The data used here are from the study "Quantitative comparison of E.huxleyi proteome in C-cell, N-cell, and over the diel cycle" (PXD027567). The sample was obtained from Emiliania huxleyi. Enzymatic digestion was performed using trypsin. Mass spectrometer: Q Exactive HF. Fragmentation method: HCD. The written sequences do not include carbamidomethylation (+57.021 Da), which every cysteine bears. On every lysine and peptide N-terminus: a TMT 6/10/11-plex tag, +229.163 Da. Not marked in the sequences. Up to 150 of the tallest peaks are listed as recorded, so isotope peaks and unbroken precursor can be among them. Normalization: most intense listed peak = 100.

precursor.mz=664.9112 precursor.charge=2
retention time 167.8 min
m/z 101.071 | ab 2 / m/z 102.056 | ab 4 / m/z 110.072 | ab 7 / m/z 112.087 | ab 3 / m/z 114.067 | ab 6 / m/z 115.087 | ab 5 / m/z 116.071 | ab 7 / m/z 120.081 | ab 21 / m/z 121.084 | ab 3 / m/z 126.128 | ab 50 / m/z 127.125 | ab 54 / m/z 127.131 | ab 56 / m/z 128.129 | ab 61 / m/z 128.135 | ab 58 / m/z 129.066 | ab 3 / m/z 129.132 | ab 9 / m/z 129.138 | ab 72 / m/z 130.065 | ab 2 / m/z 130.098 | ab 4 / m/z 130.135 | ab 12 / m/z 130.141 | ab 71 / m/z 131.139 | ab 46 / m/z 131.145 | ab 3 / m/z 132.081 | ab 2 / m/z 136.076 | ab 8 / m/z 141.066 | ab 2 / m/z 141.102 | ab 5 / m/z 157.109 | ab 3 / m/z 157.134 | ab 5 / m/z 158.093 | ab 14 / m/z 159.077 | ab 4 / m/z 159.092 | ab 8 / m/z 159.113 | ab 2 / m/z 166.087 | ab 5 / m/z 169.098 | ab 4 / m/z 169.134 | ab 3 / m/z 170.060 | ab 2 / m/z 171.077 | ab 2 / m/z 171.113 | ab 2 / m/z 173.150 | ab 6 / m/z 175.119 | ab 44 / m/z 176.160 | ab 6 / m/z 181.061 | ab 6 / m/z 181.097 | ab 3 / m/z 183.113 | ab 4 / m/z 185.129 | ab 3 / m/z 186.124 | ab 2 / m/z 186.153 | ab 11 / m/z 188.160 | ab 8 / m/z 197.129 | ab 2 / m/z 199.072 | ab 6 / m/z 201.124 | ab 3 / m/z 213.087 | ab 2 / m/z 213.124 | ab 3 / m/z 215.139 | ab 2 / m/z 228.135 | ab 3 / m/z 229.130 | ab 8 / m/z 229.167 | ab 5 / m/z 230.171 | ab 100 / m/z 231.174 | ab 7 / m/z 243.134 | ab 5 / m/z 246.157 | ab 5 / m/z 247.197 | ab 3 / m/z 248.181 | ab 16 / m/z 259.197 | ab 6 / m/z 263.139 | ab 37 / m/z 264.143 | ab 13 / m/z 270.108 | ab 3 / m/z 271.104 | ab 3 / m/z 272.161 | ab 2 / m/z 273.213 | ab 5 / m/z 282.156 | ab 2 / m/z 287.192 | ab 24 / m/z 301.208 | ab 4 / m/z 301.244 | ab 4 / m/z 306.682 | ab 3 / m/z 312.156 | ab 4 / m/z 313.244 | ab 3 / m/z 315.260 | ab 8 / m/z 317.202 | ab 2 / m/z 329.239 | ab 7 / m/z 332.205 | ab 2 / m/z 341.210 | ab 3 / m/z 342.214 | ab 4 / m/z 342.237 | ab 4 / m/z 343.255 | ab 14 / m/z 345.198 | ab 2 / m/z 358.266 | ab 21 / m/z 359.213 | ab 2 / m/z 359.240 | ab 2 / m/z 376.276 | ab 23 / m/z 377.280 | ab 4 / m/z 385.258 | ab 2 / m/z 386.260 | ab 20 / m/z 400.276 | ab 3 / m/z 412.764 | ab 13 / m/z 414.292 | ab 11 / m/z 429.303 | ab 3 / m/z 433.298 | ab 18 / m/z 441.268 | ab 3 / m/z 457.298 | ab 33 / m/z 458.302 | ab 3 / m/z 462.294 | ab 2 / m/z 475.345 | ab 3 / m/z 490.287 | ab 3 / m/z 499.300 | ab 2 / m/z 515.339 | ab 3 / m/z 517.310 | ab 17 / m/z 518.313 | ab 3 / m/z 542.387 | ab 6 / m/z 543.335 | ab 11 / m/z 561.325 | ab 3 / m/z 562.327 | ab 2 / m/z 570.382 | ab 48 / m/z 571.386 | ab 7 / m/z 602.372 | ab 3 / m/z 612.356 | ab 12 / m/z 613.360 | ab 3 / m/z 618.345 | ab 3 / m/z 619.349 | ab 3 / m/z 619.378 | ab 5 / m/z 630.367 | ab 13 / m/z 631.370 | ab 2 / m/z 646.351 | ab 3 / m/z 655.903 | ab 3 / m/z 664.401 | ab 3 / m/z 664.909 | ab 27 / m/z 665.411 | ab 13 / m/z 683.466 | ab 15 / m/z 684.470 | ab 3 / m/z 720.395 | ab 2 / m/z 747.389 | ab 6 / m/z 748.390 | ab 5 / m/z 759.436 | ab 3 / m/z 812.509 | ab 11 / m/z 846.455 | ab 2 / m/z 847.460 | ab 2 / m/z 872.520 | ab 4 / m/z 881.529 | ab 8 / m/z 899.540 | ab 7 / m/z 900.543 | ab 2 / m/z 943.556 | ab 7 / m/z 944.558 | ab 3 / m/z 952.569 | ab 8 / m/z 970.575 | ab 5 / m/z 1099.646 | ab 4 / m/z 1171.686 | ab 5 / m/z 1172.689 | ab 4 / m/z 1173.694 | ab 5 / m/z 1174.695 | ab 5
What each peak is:
175.119 → y1
246.157 → y2
359.240 → y3
517.310 → y5
646.351 → y6
759.436 → y7
872.520 → y8
943.556 → y9
287.192 → b1
386.260 → b2
457.298 → b3
570.382 → b4
683.466 → b5
812.509 → b6
899.540 → b7
970.575 → b8
157.109 → y1-H2O
158.093 → y1-NH3
229.130 → y2-NH3
342.214 → y3-NH3
499.300 → y5-H2O
881.529 → b7-H2O
952.569 → b8-H2O
259.197 → a1
358.266 → a2
429.303 → a3
542.387 → a4
655.903 → p-H2O^2
664.909 → p^2
272.161 → int. SAI
102.056 → imm. E
112.087 → imm. R-NH3
230.171 → tag ion
126.128 → reporter
127.125 → reporter
127.131 → reporter
128.129 → reporter
128.135 → reporter
129.132 → reporter
129.138 → reporter
130.135 → reporter
130.141 → reporter
131.139 → reporter
131.145 → reporter
231.174 → tag ion isotope
458.302 → b3 isotope
518.313 → y5 isotope
571.386 → b4 isotope
665.411 → p^2 isotope
684.470 → b5 isotope
900.543 → b7 isotope
944.558 → y9 isotope
Matches:
- GVALIESAIAR: 99%
Formula: C56[13C]4H106N15[15N]O17 | Calculated monoisotopic mass: 1327.8026 Da | Precursor error: +3.9 ppm | Intensity explained: 65% | Cleavages seen: 10 of 10 | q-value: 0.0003 | Precursor neutral mass: 1327.808 Da | Order not fixed by the main ion series: none